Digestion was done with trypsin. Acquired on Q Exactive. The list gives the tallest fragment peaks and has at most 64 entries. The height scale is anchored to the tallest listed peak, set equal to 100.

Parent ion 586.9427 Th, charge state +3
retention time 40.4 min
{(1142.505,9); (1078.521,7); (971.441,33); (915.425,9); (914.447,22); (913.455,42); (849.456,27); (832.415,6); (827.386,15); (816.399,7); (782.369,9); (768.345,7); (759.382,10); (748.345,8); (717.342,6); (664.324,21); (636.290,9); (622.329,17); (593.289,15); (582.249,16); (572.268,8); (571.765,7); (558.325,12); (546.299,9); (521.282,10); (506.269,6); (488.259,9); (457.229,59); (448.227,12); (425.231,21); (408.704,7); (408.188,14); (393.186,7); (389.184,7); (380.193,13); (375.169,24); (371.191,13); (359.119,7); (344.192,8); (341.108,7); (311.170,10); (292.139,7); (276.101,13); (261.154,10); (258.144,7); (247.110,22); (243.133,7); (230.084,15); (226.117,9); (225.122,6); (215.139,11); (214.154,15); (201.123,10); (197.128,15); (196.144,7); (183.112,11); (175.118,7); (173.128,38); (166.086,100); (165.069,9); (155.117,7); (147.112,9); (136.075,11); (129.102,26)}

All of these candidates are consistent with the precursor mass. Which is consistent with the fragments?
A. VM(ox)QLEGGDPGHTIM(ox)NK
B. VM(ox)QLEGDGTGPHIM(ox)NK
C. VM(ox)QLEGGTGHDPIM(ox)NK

Option: A; peptide: VM(ox)QLEGGDPGHTIM(ox)NK. Count the b and y ions that match: 17 for A, 12 for B and 10 for C.

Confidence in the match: secure, 99%
Explained peaks: y1-H2O = 129.102, y1 = 147.112, b2-CH4SO = 183.112, b2 = 247.110, y2 = 261.154, internal PGH = 292.139, b3-CH4SO = 311.170, y3-CH4SO = 344.192, internal EGGD = 359.119, y6-H2O(2+) = 371.191, b3 = 375.169, y6(2+) = 380.193, internal M(ox)QL = 389.184, internal PGHT = 393.186, y3 = 408.188, y7(2+) = 408.704, y8-CH4SO(2+) = 425.231, y8-H2O(2+) = 448.227, y8(2+) = 457.229, b4 = 488.259, internal PGHTI = 506.269, y4 = 521.282, y5-CH4SO = 558.325, y11(2+) = 571.765, y11(2+) M+1 = 572.268, y5 = 622.329, y12(2+) = 636.290, y14-NH3(2+) = 748.345, y6 = 759.382, b8-CH4SO = 782.369, y7 = 816.399, y8-CH4SO = 849.456, y8 = 913.455, y11-CH4SO = 1078.521, y11 = 1142.505